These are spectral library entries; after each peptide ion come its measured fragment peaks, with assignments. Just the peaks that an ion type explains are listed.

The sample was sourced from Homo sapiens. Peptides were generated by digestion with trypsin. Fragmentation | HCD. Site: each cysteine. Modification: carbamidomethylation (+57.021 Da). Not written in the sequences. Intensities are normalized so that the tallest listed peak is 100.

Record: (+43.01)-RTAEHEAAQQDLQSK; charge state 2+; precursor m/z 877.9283
110.071	2	imm. H
129.102	8	y1-H2O
130.086	2	y1-NH3
147.113	3	y1
200.115	2	b1
216.134	2	y2-H2O
234.145	15	y2
344.192	3	y3-H2O
345.178	6	y3-NH3
362.203	9	y3
475.286	19	y4
484.212	3	b4-NH3
501.239	6	b4
590.317	3	y5
619.289	2	y11-NH3(2+)
621.275	2	b5-NH3
632.272	10	b11-NH3(2+)
638.302	2	b5
640.782	16	b11(2+)
688.820	2	b12-NH3(2+)
697.328	11	b12(2+)
718.370	2	y6
750.312	3	b6-NH3
752.852	4	b13-NH3(2+)
761.353	9	b13(2+)
767.343	6	b6
795.867	2	b14-H2O(2+)
796.360	2	b14-NH3(2+)
804.870	3	b14(2+)
821.358	2	b7-NH3
829.407	2	y7-NH3
838.382	5	b7
868.910	7	precursor-H2O(2+)
869.412	100	precursor-NH3(2+)
892.387	5	b8-NH3
909.418	3	b8
917.459	2	y8
988.501	8	y9
1037.470	3	b9
1165.521	2	b10
1237.574	2	y11-NH3
1254.611	5	y11
1263.521	8	b11-NH3
1280.564	14	b11
1376.618	3	b12-NH3
1393.642	2	b12
1504.658	2	b13-NH3
Estimated confidence: 0.99

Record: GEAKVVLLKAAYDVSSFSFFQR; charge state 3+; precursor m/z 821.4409
120.081	6	imm. F
136.076	8	imm. Y
159.076	5	a2
175.119	13	y1
187.071	12	b2
187.108	4	internal VS
200.139	25	internal AK
215.102	2	internal DV
242.186	5	internal LK
258.109	8	b3
271.177	5	internal KAA
279.097	5	internal YD
286.151	3	y2-NH3
299.208	5	internal AKV
303.178	14	y2
312.229	7	internal VVL
350.135	6	internal AYD
368.194	7	b4-H2O
386.204	14	b4
425.313	3	internal VVLL
434.240	20	internal KAAY
450.247	23	y3
457.275	4	a5
467.262	14	b5-H2O
485.272	44	b5
496.320	4	b10-H2O(2+)
505.324	4	b10(2+)
540.842	4	b11(2+)
556.346	5	a6
584.340	34	b6
597.316	28	y4
679.889	16	b13(2+)
680.389	16	b13(2+) 13C
684.346	60	y5
697.424	23	b7
729.419	10	b14(2+)
772.938	6	b15(2+)
792.494	3	b8-H2O
810.510	57	b8
826.903	6	y14(2+)
831.414	41	y6
883.447	3	y15(2+)
883.953	5	y15(2+) 13C
889.991	4	b17(2+)
918.446	56	y7
938.602	4	b9
939.998	3	y16(2+)
989.530	11	y17(2+)
1005.480	100	y8
1039.055	9	y18(2+)
1080.671	4	b11
1104.547	35	y9
1219.574	27	y10
1382.638	19	y11
1524.706	6	y13
1525.721	7	y13 13C
Estimated confidence: 0.99